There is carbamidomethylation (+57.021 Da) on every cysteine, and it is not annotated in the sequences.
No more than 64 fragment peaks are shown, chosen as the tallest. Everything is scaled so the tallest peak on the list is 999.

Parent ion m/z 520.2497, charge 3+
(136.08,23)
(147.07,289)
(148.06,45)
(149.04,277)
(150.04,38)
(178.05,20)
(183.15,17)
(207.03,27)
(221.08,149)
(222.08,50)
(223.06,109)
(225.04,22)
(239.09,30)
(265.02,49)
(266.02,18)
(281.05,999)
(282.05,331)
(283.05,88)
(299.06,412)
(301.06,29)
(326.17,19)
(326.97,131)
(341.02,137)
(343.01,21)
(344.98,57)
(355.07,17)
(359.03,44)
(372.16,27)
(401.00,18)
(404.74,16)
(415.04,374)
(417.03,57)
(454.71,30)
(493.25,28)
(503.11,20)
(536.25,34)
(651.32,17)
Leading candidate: QLM(+15.99)VYAGESNM(+15.99)KR
Estimated probability: 90%
PTMs: oxidation on M3 and oxidation on M11; Formula: C64H107N19O22S2; Error: -0.4 ppm; Explained intensity: 4%; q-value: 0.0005; Precursor neutral mass: 1557.727 Da; Residues whose order the peaks leave open: Q1-V4, A6-E8, S9-R13
What each peak is: y5(2+) 326.17, y8(2+) 454.71, y9(2+) 536.25, b5 651.32, b3-NH3 372.16, imm(Y) 136.08

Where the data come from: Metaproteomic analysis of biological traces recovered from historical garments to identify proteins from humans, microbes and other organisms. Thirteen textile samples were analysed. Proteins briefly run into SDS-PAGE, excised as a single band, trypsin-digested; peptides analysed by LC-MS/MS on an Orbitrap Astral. Experimental condition: material: biological traces on historical clothing; extract: SDS-PAGE single band, trypsin digest. Enzymatic digestion was performed using trypsin. Source instrument: Orbitrap Astral.